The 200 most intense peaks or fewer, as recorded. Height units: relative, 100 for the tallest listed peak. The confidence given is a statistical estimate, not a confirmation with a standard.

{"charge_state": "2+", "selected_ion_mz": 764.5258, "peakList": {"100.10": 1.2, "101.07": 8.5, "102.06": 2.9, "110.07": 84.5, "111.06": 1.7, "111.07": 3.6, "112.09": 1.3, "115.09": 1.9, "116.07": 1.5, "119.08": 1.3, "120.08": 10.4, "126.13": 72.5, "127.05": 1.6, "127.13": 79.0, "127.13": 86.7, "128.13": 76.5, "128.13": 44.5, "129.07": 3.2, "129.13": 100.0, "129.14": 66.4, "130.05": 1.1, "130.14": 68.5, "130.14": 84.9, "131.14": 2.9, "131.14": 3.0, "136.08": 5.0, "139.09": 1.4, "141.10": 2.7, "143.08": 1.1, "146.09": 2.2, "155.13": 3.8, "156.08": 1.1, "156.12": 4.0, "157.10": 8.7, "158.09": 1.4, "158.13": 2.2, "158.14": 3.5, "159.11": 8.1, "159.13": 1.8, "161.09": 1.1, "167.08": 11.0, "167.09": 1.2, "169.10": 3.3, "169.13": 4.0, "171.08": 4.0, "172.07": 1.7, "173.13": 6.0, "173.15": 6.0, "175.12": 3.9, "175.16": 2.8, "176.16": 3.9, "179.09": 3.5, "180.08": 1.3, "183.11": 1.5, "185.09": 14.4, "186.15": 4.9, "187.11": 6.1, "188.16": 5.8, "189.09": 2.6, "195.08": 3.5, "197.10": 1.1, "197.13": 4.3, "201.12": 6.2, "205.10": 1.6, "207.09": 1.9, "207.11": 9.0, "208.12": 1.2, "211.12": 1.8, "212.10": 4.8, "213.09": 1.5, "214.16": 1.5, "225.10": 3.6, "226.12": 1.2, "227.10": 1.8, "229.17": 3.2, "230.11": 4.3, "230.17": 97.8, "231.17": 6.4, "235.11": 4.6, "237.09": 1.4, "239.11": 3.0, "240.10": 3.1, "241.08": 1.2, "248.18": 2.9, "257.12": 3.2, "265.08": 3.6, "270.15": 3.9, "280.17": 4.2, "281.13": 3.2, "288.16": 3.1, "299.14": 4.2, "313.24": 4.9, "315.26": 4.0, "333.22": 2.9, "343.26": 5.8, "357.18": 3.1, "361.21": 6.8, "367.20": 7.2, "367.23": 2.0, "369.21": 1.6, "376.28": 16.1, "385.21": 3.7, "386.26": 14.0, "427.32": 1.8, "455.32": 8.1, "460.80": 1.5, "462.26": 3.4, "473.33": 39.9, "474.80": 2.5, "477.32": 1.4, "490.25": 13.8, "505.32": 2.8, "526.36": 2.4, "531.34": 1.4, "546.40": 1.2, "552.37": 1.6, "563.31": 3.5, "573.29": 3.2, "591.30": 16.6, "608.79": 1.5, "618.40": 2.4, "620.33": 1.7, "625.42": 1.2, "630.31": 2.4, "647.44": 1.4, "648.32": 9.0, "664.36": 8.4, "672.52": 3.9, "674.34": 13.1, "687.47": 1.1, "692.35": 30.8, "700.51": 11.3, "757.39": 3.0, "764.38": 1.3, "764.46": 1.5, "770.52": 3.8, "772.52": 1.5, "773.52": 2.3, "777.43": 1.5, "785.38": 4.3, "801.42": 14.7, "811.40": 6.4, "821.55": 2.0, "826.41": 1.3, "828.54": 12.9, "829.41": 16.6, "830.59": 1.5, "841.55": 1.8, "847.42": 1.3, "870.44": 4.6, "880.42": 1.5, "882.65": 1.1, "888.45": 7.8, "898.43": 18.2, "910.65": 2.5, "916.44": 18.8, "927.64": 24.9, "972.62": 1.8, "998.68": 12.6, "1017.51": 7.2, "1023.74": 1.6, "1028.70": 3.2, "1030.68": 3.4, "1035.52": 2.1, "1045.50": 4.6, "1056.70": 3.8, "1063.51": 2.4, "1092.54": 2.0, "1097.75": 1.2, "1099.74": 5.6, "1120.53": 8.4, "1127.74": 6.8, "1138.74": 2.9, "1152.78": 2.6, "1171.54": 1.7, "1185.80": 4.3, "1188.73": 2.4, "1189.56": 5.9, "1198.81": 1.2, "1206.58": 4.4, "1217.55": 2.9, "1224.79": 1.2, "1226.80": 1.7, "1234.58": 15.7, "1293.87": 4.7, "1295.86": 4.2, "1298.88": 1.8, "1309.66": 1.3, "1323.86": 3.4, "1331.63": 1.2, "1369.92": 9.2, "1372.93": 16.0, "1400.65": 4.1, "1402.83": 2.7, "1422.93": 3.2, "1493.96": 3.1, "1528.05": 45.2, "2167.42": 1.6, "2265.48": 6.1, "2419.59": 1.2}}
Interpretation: (+229.16)-LK(+229.16)PLLEK(+229.16) (0.60) / (+229.16)-LK(+229.16)PILEK(+229.16) (0.10)
These differ only by I and L, which have the same mass.
Measured neutral mass: 1527.037 Da
Ions assigned for the first candidate:
  102.06 imm E
  126.13 reporter ion
  127.13 reporter ion
  127.13 reporter ion
  128.13 reporter ion
  128.13 reporter ion
  129.13 reporter ion
  129.14 reporter ion
  130.14 reporter ion
  130.14 reporter ion
  131.14 reporter ion
  131.14 reporter ion
  230.17 cleaved tag
  231.17 cleaved tag 13C
  315.26 a1
  343.26 b1
  376.28 y1
  505.32 y2
  618.40 y3
  672.52 a2
  700.51 b2
  828.54 y5
  882.65 a4
  910.65 b4
  1023.74 b5
  1152.78 b6
  1185.80 y6
  1528.05 p

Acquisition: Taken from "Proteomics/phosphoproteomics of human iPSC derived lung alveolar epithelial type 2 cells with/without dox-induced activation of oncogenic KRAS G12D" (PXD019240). Species: Homo sapiens. Experimental condition: strain: iPSC line with NKX2-1 GFP and SFTPC tdTomato reporters; material: iPSC-derived alveolar epithelial type 2 cells; genotype: doxycycline-inducible KRAS G12D in AAVS1; extract: whole proteome; tmt mix: doxycycline vs vehicle. The protease used was trypsin. Measured on Q Exactive HF-X. Peaks come from MaxQuant's processed lists, in which most multiply charged fragments are given as 1+.